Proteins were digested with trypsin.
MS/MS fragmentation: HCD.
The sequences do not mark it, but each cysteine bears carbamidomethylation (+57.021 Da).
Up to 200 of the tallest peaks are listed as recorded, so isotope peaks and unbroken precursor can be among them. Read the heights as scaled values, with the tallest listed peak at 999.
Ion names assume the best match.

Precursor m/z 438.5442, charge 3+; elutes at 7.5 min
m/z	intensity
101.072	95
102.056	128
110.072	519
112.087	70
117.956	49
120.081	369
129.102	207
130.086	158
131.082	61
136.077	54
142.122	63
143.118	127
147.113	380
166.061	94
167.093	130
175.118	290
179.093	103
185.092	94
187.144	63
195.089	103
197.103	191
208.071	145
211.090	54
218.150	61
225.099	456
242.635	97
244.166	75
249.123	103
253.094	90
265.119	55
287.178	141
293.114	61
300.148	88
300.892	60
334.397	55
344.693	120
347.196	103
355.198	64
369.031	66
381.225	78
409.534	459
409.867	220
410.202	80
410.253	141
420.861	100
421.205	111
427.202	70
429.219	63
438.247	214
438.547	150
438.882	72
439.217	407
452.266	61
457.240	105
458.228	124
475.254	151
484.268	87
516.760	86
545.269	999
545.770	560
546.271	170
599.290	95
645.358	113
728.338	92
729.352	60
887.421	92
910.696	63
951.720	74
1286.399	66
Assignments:
  175.12 y1
  287.18 y4^2+
  344.69 y5^2+
  516.76 y8^2+
  545.27 y9^2+
  409.53 y10^3+
  225.10 b2
  887.42 y7-NH3
  197.10 a2
  438.55 precursor^3+
  101.07 Imm-Q
  102.06 Imm-E
  110.07 Imm-H
  112.09 Imm-R-NH3
  409.87 y10^3+ isotope
  410.20 y10^3+ 2nd isotope
  438.88 precursor^3+ isotope
  545.77 y9^2+ isotope
  546.27 y9^2+ 2nd isotope
Likeliest peptide: SHGQSEDRLER
Reliability: strong, 95%
Could also be: none close
Molecular formula: C51H84N20O21; Theoretical neutral mass: 1312.6120 Da; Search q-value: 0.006